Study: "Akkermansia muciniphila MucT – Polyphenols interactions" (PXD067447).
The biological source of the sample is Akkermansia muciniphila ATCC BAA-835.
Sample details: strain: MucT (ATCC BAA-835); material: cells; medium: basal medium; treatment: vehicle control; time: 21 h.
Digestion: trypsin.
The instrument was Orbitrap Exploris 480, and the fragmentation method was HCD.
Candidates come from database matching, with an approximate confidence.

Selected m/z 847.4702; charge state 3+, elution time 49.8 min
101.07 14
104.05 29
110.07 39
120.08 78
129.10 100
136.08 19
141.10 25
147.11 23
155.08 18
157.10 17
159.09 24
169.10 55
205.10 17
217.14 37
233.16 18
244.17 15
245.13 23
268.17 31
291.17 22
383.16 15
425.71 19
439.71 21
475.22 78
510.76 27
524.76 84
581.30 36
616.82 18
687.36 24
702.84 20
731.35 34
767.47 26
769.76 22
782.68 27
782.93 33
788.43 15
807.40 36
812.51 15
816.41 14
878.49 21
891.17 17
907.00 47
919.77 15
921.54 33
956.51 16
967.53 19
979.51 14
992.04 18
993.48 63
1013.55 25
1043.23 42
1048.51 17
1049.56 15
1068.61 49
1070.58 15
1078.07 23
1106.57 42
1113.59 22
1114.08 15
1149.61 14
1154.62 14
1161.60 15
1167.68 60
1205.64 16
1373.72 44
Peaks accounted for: 101.07 is imm Q | 120.08 is imm F | 129.10 is y1-H2O | 147.11 is y1 | 159.09 is imm W | 268.17 is int VPA | 687.36 is y12(2+) | 767.47 is b7 | 807.40 is y7 | 921.54 is b9 | 993.48 is y8 | 1068.61 is b10 | 1106.57 is y9 | 1167.68 is b11 | 1205.64 is y10 | 1373.72 is y12
Likeliest peptide: KITPVLDPGFVPAVLWNQAFEAK, probability 0.90
Chemical formula: C122H186N28O31
Theoretical neutral mass: 2539.3839 Da
Precursor mass error: +1.9 ppm
Explained intensity: 36%
Cleavages seen: 9 of 22
Organism: Akkermansia muciniphila
Peptide ends: one end was not made by the enzyme
Order not fixed by the main ion series: K1-D7, P8-G9, P12-A13, N17-A22